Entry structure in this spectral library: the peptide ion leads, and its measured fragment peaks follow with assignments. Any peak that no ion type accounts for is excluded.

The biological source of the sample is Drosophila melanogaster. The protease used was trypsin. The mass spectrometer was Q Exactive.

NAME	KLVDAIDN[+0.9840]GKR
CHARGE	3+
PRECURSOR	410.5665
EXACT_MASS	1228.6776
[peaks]
(86.097, 100) = immonium L/I, (590.287, 37) = y5+, (475.261, 30) = y4+, (527.319, 24) = b5+,
(360.234, 22) = y3+, (175.119, 21) = y1+, (180.621, 16) = y3++, (889.442, 11) = y8+,
(238.135, 10) = y4++, (510.292, 7) = b5-NH3+
$$$$
Conf.: 99%

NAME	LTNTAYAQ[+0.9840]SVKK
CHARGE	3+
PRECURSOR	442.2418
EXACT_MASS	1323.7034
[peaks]
(136.076, 100) = immonium Y, (824.451, 85) = y7+, (129.102, 81) = y1-H2O+, (661.387, 64) = y6+,
(216.098, 64) = internal-TN, (187.144, 50) = a2+, (895.488, 48) = y8+, (590.353, 34) = y5+,
(461.308, 30) = y4+, (996.533, 28) = y9+, (147.113, 28) = y1+, (215.139, 25) = b2+,
(188.103, 22) = internal-TN-CO, (275.207, 21) = y2+, (130.086, 16) = y1-NH3+, (145.097, 13) = internal-TA-CO,
(173.092, 13) = internal-TA, (483.254, 12) = b5-H2O+, (606.314, 11) = y11++, (198.087, 11) = internal-TN-H2O,
(287.137, 11) = internal-NTA, (269.124, 11) = internal-NTA-H2O, (547.284, 10) = y10-NH3++, (498.771, 10) = y9++,
(546.786, 10) = y10-H2O++
$$$$
Conf.: 99%

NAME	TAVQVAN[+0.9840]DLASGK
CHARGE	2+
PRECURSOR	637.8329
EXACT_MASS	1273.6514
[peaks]
(129.102, 100) = y1-H2O+, (173.092, 94) = b2+, (776.380, 84) = y8+, (875.447, 83) = y9+,
(228.134, 50) = internal-VQ, (147.113, 49) = y1+, (1003.516, 41) = y10+, (101.071, 33) = immonium Q,
(986.482, 33) = y10-NH3+, (272.160, 29) = b3+, (145.098, 26) = a2+, (493.250, 24) = y10-H2O++,
(130.086, 23) = y1-NH3+, (362.203, 22) = y4+, (400.219, 21) = b4+, (590.310, 18) = y6+,
(291.165, 18) = y3+, (705.343, 15) = y7+
$$$$
Conf.: 98%

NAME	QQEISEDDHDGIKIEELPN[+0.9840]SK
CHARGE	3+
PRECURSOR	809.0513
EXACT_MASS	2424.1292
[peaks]
(234.145, 100) = y2+, (446.224, 90) = y4+, (240.097, 85) = b2-NH3+, (369.139, 73) = b3-NH3+,
(963.949, 57) = y17++, (803.043, 44) = parent-H2O+++, (930.484, 26) = y8+, (817.402, 21) = y7+,
(428.214, 21) = y4-H2O+, (1020.497, 17) = y18++, (559.309, 16) = y5+, (1350.552, 15) = b12-NH3+,
(954.959, 15) = y17-H2O++, (920.443, 10) = y16++, (368.156, 9) = b3-H2O+, (239.114, 9) = b2-H2O+,
(1179.455, 9) = b10-H2O+, (349.172, 9) = y3+, (216.134, 9) = y2-H2O+, (257.124, 9) = b2+,
(855.919, 9) = y15++
$$$$
Conf.: 99%